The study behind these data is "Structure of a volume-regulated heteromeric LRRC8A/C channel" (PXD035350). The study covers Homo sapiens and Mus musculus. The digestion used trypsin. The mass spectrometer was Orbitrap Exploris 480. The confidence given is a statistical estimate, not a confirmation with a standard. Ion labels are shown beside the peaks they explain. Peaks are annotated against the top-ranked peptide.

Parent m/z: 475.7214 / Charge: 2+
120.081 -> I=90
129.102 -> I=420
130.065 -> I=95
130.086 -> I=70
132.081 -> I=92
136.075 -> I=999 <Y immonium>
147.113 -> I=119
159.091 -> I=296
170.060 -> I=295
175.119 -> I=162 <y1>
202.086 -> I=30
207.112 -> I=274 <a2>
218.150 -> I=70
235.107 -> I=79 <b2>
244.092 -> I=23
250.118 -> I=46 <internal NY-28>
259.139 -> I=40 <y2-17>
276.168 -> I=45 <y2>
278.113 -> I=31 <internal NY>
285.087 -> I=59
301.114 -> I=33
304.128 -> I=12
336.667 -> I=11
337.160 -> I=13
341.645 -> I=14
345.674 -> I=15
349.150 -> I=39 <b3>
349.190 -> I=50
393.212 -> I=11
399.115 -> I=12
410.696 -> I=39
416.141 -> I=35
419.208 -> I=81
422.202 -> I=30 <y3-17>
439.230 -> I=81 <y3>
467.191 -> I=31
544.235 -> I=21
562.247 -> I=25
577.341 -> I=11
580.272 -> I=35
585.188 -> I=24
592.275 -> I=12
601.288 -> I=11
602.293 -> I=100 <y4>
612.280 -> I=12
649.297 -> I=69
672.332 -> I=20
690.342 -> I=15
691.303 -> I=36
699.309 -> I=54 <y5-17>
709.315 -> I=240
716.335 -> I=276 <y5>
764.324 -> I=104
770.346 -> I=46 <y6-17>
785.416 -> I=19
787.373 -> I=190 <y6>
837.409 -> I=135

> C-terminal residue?
That is arginine (R).

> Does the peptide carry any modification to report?
No, none to report.

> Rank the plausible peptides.
1. YANYYTR (99%)

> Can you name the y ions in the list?
y1, y2, y3, y4, y5 and y6.

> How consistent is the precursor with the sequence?
The calculated m/z equals 475.7220; accordingly, the error equals -1.2 ppm.